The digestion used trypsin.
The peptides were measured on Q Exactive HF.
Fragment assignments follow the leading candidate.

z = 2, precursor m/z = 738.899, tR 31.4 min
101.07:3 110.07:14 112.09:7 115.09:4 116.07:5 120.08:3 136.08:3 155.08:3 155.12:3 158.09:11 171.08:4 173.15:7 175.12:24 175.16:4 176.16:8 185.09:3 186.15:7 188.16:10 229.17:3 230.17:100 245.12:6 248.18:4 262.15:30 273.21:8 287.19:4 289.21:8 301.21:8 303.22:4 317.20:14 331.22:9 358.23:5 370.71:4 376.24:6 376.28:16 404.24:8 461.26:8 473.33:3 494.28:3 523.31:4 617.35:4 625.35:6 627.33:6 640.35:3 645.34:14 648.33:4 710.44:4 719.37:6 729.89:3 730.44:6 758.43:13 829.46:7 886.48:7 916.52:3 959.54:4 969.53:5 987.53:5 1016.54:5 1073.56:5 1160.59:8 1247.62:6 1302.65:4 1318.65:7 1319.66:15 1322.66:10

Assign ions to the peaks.
- 175.12: y1 +R
- 262.15: y2 +S
- 648.33: y6
- 719.37: y7 +A
- 1016.54: y10 +PSL
- 1073.56: y11 +G
- 1160.59: y12 +S
- 317.20: b1 +[TMT6plex]-S
- 404.24: b2 +S
- 461.26: b3 +G
- 645.34: b5 +PS
- 758.43: b6 +L
- 829.46: b7 +A
- 886.48: b8 +G
- 987.53: b9 +T
- 158.09: y1-NH3
- 245.12: y2-NH3
- 627.33: b5-H2O
- 969.53: b9-H2O
- 289.21: a1
- 376.24: a2
- 617.35: a5
- 959.54: a9
- 729.89: prec-H2O++
- 112.09: imm(R-NH3)
- 230.17: cleaved tag

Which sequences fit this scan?
  [TMT6plex]-SSGPSLAGTVESR (0.99)

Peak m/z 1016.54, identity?
The peak at m/z 1016.54 is y10: the last 10 residues (PSLAGTVESR), charge 1+.